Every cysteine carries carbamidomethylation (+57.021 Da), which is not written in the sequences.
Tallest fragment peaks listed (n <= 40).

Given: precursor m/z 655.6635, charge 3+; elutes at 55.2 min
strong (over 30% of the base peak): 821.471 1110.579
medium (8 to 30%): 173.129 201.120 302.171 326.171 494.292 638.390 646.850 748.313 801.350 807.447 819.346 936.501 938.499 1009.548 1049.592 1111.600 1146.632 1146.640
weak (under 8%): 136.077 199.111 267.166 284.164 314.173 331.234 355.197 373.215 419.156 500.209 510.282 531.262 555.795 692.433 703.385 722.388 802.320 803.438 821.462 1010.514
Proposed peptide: MLQGTCGAPIDPTIYLSK
Confidence: 90%
Formula: C86H141N21O27S2; Explained intensity: 32%; Bond coverage: 6 of 17; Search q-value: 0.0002; Observed mass: 1963.969 Da; Residues whose order the peaks leave open: M1-T5, C6-G7, P12-K18
Assignments:
- 821.471: y7
- 936.501: y8
- 1049.592: y9
- 1146.640: y10
- 531.262: b5
- 748.313: b7
- 819.346: b8
- 801.350: b8-H2O
- 802.320: b8-NH3
- 326.171: internal PID
- 136.077: imm Y

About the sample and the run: Peptides were generated by digestion with trypsin.